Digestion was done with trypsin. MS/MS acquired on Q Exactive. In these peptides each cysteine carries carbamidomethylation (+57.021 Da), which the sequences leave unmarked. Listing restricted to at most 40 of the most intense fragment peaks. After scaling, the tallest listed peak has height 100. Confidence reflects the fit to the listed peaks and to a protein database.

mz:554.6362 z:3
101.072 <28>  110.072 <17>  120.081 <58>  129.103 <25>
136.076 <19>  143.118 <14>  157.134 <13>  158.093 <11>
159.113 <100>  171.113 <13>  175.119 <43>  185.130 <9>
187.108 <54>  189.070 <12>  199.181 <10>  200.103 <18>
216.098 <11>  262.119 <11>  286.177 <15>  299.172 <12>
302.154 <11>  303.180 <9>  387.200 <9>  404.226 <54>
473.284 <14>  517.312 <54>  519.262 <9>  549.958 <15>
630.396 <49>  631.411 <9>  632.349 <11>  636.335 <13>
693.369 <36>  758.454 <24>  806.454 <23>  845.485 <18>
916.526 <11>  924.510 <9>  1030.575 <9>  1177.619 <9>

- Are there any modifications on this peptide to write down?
  No.

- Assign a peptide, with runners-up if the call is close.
  1. SVVAQFNASQLITQR (very high)

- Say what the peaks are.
  101.072	immonium Q
120.081	immonium F
143.118	int. VA-CO
158.093	y1-NH3
159.113	a2
171.113	int. VA
175.119	y1
187.108	b2
200.103	int. AQ
216.098	int. SQ
262.119	int. FN
286.177	b3
299.172	int. VAQ
303.180	y2
387.200	y3-NH3
404.226	y3
517.312	y4
630.396	y5
632.349	b6
758.454	y6
845.485	y7
916.526	y8
1030.575	y9
1177.619	y10